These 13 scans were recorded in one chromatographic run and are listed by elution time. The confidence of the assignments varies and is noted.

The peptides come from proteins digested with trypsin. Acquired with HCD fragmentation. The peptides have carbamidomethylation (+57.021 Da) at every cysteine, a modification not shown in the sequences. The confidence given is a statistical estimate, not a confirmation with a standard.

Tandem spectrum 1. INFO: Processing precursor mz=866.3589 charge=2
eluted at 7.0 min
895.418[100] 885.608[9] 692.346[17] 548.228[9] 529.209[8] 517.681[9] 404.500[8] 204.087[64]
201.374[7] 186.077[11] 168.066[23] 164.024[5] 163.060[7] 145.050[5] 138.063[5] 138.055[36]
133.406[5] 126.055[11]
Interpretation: no peptide assigned

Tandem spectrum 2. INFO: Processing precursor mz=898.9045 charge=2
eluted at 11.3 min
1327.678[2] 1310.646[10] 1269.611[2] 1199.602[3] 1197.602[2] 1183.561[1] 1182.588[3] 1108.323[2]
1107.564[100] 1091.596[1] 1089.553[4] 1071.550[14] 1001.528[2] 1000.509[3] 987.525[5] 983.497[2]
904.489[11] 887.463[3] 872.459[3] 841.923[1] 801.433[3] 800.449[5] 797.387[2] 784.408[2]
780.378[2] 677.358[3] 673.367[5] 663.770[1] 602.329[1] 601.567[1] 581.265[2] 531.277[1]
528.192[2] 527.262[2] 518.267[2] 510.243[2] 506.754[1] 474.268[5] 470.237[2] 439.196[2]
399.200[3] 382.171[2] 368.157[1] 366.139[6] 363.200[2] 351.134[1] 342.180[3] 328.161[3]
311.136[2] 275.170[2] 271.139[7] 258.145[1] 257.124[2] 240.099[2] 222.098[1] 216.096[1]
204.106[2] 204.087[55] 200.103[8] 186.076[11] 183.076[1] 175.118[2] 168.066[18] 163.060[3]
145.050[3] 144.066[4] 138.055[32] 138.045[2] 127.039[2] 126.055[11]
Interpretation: none found

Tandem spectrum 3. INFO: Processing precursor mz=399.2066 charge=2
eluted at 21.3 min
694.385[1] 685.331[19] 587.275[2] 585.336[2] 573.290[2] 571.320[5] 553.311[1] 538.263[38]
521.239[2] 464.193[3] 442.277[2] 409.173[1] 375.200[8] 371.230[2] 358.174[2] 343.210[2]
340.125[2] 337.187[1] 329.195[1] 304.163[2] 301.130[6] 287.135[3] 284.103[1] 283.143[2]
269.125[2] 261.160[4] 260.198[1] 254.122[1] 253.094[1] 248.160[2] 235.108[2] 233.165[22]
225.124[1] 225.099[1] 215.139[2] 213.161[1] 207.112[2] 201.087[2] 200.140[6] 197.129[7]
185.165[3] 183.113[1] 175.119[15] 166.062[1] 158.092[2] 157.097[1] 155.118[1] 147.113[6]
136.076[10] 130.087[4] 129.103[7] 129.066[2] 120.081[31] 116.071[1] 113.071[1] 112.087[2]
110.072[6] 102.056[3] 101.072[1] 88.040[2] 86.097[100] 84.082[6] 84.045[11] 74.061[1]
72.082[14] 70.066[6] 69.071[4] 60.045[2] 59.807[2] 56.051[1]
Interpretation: no reliable match

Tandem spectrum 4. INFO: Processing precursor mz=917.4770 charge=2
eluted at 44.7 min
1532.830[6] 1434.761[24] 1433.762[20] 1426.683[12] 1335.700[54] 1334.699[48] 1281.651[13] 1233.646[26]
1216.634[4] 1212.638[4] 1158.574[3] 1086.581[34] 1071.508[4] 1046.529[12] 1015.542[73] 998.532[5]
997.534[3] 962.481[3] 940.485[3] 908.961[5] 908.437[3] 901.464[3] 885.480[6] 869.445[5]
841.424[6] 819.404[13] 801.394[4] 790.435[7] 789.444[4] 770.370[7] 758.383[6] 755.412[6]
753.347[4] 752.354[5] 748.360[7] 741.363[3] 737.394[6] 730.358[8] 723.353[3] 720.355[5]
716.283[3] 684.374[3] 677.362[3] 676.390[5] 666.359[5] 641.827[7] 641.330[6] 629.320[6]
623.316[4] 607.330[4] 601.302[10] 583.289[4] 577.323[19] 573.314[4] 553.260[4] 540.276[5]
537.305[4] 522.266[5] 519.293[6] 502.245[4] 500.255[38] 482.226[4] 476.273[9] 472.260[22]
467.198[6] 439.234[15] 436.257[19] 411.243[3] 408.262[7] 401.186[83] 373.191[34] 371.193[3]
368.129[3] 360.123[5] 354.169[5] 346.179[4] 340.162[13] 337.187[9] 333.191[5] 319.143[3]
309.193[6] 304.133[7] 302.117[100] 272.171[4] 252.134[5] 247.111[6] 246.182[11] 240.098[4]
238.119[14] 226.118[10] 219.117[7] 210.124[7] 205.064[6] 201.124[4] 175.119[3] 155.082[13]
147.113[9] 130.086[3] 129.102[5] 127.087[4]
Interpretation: PGM(+15.99)VVTFAPQNVTTEVK
ID confidence: 90%
Also possible: none close
Mods: oxidation on M3 | Calculated monoisotopic mass: 1832.9342 Da | Backbone bonds with an ion: 13 of 16
Identified fragments: 127.087: a2, 129.102: y1-H2O, 130.086: y1-NH3, 147.113: y1, 155.082: b2, 201.124: VT internal, 205.064: GM(+15.99) internal, 219.117: M(+15.99)V-CO internal, 226.118: PQ internal, 238.119: b3-CH4SO, 246.182: y2, 247.111: M(+15.99)V internal, 302.117: b3, 304.133: GM(+15.99)V internal, 337.187: b4-CH4SO, 340.162: PQN internal, 346.179: M(+15.99)VV internal, 373.191: a4, 401.186: b4, 436.257: b5-CH4SO, 439.234: PQNV internal, 472.260: a5, 476.273: y4, 500.255: b5, 537.305: b6-CH4SO, 540.276: PQNVT internal, 577.323: y5, 583.289: b6-H2O, 601.302: b6, 641.330: PQNVTT internal, 676.390: y6, 684.374: b7-CH4SO, 730.358: b7-H2O, 755.412: b8-CH4SO, 790.435: y7, 801.394: b8-H2O, 819.404: b8, 885.480: prec-CH4SO 2+, 901.464: y8-NH3, 908.961: prec-NH3 2+, 997.534: y9-H2O, 1015.542: y9, 1086.581: y10, 1158.574: b11, 1216.634: y11-NH3, 1233.646: y11, 1334.699: y12, 1335.700: y12 M+1, 1433.762: y13, 1434.761: y13 M+1, 1532.830: y14

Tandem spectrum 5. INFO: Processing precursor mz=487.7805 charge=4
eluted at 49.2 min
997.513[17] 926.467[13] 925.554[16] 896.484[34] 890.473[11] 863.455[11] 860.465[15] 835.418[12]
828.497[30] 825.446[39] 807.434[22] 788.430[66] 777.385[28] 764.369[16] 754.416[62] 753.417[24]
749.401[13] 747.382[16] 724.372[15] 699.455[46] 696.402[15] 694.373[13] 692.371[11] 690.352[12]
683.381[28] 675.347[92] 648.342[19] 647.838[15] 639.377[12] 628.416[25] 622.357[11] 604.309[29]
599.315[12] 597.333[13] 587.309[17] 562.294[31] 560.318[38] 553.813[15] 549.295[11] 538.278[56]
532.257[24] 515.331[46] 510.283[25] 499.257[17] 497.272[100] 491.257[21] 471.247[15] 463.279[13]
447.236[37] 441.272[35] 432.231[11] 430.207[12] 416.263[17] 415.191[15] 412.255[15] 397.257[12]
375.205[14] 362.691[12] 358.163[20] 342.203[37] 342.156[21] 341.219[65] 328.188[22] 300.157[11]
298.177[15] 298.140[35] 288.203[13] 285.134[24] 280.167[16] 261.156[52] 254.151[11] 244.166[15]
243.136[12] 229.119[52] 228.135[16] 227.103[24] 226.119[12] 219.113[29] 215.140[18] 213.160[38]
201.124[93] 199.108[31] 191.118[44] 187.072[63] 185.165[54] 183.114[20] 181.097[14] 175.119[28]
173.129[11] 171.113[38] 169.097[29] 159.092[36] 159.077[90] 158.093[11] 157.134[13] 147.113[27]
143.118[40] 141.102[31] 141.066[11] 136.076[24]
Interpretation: unknown
A peptide near this m/z would explain some peaks: DIELVISQANTTR [z=3] - 175.119: y1, 229.119: b2, 358.163: b3, 471.247: b4, 491.257: y4, 562.294: y5, 690.352: y6, 777.385: y7, 890.473: y8

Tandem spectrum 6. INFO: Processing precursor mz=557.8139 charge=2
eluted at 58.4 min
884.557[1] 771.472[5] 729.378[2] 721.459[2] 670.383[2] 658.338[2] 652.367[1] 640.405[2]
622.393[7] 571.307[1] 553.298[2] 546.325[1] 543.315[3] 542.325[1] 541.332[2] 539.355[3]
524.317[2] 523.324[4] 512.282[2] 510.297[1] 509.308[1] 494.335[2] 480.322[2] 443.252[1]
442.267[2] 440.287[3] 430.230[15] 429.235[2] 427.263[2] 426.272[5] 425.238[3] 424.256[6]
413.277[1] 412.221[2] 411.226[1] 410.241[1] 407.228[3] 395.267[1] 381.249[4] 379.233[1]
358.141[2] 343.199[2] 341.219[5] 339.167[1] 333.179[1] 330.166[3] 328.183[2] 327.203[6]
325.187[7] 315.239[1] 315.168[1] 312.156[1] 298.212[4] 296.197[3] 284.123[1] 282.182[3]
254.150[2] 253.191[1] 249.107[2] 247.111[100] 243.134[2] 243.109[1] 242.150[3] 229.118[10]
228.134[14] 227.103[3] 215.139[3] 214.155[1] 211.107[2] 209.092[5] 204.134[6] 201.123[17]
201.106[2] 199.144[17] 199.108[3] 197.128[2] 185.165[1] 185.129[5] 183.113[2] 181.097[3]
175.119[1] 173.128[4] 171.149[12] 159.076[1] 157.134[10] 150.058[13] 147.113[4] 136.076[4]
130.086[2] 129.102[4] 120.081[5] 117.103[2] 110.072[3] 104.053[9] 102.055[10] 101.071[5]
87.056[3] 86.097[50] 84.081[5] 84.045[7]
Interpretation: none found

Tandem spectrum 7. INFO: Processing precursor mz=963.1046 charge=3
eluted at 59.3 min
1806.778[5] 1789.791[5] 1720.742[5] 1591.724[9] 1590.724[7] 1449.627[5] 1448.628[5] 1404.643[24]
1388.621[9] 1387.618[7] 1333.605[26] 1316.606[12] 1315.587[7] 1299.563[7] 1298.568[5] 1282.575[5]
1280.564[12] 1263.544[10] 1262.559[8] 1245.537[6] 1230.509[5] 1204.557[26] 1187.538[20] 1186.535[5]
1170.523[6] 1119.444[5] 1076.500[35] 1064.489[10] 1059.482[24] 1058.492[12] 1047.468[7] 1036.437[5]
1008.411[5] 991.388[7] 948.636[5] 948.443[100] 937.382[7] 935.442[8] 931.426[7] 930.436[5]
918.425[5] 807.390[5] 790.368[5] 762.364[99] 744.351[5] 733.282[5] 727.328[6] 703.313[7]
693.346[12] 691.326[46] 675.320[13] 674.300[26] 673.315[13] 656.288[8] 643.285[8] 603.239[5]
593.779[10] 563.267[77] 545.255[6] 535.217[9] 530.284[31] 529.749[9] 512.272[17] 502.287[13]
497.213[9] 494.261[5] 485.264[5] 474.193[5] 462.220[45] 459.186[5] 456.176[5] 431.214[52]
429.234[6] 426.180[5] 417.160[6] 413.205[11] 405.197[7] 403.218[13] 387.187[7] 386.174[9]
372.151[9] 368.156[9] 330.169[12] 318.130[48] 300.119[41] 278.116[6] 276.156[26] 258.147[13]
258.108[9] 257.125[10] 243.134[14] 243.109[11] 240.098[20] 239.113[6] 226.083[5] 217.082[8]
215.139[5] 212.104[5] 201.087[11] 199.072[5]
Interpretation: no peptide assigned

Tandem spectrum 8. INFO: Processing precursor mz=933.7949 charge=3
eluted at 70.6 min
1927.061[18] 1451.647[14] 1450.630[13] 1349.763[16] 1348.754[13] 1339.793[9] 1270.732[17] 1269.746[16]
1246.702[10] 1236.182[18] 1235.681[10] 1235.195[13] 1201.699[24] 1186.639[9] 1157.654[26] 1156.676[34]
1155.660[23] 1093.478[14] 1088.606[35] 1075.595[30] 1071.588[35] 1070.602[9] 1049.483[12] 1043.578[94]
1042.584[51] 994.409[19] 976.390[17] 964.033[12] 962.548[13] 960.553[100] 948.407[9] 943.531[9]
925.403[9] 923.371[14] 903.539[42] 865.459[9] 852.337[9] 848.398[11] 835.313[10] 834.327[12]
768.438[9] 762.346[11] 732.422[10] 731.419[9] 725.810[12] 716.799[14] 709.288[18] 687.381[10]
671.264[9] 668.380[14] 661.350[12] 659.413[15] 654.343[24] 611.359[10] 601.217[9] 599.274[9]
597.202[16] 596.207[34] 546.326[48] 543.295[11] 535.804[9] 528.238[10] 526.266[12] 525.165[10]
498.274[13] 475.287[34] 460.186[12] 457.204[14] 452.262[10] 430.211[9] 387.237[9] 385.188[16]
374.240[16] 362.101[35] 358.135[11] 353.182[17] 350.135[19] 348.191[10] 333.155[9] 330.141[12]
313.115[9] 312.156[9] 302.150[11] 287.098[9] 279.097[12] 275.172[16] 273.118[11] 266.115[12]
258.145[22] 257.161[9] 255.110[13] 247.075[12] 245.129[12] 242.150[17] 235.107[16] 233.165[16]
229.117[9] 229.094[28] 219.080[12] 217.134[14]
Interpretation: unknown
A peptide near this m/z would explain some peaks: NGTETDAYAAVGDNAFLQGPFIATVQK [z=3] - 273.118: b3, 275.172: y2, 374.240: y3, 475.287: y4, 546.326: y5, 659.413: y6, 852.337: b8, 923.371: b9, 960.553: y9, 994.409: b10, 1088.606: y10, 1093.478: b11, 1201.699: y11, 1348.754: y12

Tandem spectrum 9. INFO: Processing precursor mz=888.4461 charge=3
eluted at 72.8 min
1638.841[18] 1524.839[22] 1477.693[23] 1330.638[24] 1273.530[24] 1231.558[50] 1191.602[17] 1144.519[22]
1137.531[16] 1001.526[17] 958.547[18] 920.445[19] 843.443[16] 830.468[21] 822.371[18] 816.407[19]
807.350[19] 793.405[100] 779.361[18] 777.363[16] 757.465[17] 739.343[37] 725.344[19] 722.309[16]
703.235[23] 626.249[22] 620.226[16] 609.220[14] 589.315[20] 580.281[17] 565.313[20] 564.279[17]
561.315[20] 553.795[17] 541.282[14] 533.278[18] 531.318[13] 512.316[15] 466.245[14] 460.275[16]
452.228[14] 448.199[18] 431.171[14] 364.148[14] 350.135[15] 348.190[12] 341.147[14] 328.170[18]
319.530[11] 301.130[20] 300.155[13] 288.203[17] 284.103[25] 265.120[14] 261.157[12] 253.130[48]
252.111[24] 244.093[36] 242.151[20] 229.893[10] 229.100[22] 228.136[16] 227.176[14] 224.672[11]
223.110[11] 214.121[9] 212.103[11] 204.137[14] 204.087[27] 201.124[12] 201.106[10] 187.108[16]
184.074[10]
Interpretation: no reliable match

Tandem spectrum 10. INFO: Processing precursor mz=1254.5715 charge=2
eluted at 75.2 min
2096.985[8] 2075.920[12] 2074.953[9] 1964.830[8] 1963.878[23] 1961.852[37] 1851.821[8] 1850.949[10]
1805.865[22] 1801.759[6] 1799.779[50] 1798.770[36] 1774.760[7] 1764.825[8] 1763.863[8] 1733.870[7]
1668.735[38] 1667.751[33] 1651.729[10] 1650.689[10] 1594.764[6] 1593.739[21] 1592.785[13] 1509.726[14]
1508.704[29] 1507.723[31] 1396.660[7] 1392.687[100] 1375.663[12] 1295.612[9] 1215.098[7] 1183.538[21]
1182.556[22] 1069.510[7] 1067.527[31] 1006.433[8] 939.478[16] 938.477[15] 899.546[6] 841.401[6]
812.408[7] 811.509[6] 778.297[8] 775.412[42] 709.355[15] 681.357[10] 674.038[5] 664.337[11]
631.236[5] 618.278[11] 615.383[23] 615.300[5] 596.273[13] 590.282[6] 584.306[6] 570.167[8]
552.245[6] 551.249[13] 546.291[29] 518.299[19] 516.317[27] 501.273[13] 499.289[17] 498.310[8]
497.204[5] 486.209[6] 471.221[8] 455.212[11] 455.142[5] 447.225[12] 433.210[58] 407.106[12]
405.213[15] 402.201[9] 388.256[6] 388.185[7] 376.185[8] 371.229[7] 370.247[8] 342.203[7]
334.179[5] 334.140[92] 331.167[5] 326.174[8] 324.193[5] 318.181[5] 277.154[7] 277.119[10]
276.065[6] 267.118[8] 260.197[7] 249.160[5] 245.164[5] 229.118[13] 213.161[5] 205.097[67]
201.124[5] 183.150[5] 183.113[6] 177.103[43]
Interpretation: none found

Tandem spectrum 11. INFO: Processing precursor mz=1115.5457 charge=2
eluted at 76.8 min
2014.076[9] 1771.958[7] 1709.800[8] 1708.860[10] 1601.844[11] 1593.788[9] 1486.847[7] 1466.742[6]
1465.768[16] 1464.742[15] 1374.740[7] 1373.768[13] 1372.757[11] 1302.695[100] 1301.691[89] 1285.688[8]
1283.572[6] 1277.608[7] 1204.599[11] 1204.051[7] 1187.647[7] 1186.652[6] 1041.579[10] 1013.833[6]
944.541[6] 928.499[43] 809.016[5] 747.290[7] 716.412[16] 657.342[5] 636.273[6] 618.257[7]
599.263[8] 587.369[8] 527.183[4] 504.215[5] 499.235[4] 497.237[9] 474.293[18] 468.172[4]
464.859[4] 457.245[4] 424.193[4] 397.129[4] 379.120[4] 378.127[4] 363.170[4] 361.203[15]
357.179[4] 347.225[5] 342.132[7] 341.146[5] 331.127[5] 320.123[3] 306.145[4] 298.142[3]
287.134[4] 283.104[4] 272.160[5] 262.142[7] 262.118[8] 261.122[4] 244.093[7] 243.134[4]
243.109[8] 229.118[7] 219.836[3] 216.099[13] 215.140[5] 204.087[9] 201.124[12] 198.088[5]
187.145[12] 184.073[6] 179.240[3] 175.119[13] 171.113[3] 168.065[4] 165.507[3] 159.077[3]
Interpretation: not identified

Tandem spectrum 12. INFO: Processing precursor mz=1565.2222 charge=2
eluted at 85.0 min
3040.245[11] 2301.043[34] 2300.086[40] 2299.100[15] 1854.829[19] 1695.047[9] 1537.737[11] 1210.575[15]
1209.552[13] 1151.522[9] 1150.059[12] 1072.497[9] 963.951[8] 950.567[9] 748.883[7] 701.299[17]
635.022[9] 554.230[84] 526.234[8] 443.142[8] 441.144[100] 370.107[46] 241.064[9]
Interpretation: not identified

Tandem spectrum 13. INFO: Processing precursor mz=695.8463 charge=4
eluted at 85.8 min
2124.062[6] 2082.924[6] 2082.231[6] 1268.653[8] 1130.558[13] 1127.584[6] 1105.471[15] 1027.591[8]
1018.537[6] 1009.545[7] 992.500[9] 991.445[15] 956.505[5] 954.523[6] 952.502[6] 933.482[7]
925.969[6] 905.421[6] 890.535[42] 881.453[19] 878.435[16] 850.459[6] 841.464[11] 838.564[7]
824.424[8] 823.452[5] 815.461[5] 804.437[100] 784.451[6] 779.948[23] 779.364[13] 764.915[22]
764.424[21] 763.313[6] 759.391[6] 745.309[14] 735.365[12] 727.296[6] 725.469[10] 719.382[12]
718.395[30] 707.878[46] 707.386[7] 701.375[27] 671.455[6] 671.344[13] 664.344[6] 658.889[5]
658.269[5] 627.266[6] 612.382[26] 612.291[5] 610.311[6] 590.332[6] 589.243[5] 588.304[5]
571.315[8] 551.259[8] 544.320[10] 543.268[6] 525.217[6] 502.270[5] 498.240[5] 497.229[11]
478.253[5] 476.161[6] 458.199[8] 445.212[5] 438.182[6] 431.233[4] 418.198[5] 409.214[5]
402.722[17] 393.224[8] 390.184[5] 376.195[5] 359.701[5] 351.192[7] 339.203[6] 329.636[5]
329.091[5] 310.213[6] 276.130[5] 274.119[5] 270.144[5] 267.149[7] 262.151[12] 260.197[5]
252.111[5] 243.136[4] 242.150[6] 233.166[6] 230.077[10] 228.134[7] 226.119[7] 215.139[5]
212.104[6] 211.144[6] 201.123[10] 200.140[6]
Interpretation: no confident match